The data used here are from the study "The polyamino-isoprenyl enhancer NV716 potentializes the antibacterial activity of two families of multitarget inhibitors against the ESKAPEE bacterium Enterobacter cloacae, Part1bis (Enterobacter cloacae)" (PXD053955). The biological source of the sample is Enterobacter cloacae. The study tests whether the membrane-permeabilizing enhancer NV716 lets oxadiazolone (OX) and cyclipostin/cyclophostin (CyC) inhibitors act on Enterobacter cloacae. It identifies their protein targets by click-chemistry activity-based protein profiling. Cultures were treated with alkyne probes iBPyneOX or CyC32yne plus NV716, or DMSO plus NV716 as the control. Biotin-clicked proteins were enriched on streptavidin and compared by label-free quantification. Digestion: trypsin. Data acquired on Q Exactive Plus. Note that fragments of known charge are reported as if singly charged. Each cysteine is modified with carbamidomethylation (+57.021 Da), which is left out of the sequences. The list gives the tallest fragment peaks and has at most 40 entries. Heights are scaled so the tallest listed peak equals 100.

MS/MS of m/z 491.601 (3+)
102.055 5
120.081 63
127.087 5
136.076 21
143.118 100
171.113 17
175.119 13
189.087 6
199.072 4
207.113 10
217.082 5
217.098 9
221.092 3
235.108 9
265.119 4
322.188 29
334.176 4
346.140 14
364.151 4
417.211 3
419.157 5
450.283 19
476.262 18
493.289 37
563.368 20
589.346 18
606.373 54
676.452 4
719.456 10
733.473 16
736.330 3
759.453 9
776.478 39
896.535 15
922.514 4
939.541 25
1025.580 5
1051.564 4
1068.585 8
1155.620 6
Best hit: GIFSEYGLLK[+43.0058]FR 90%
Modified residues: carbamylation on K10
Chemical formula: C70H105N17O18
Intensity explained: 85%
Bond coverage: 10 of 11
Residues whose order the peaks leave open: G1-I2
What each peak is: 102.06: immonium E, 120.08: immonium F, 136.08: immonium Y, 143.12: a2, 171.11: b2, 175.12: y1, 189.09: int SE-CO, 199.07: int SE-H2O, 207.11: int FS-CO, 217.08: int SE, 217.10: int FS-H2O, 221.09: int YG, 235.11: int FS, 322.19: y2, 334.18: int YGL, 346.14: int FSE-H2O, 364.15: int FSE, 476.26: y3-NH3, 493.29: y3, 589.35: y4-NH3, 606.37: y4, 719.46: y5, 736.33: b7-H2O, 759.45: y6-NH3, 776.48: y6, 922.51: y7-NH3, 939.54: y7, 1051.56: y8-NH3, 1068.59: y8, 1155.62: y9